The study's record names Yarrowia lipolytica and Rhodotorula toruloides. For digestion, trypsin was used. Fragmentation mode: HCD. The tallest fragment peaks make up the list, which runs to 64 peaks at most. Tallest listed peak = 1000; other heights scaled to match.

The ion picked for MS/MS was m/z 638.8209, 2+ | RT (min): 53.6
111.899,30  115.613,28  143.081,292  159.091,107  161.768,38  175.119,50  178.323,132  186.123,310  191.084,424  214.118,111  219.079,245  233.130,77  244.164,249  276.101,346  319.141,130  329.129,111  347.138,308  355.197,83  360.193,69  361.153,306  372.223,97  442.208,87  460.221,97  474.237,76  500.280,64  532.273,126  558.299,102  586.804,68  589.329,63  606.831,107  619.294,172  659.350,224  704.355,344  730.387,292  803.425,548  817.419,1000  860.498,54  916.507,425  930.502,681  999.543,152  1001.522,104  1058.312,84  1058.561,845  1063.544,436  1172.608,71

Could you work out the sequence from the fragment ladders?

Precursor at m/z 638.8209 and 2+, hence neutral mass 1275.627 Da.

For the y series, read from the C-terminus and start from water plus a proton (19.018):
y2 244.164: +225.146 = a gap (could be K + P, in either order)
y3 372.223: +128.059 = Q
y4 558.299: +186.076 = W
y5 659.350: +101.051 = T
y6 730.387: +71.037 = A
y7 817.419: +87.032 = S
y8 930.502: +113.083 = L/I
y 1058.561: +128.059 = a gap (could be Q, or A + G, in either order)
From the last y ion to the whole peptide (MH+): 218.07 = a gap (could be A + M(+15.99), or M + S, in either order)

Start at 1.007 (a proton) and follow the b series from the N-terminus:
b2 219.079: +218.072 = a gap (could be A + M(+15.99), or M + S, in either order)
b3 276.101: +57.022 = G
b4 347.138: +71.037 = A
b5 460.221: +113.083 = L/I

Combined: <gap 218.072>GALSATWQ<gap 225.146>. These steps give only the mass of each gap. L stands for leucine or isoleucine, which have the same mass.

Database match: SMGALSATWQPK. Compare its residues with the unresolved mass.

SM weighs 218.073, for the gap of 218.072.
PK weighs 225.148, for the gap of 225.146.
Whole peptide: calculated 1275.628 Da, measured 1275.627.

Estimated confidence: 0.99
Assigned peaks:
m/z 817.419: y7
m/z 1058.561: y10
m/z 930.502: y8
m/z 191.084: a2
m/z 276.101: b3
m/z 347.138: b4
m/z 730.387: y6
m/z 244.164: y2
m/z 219.079: b2
m/z 659.350: y5
m/z 319.141: a4
m/z 329.129: b4-H2O
m/z 159.091: immonium W
m/z 558.299: y4
m/z 372.223: y3
m/z 460.221: b5
m/z 442.208: b5-H2O
m/z 355.197: y3-NH3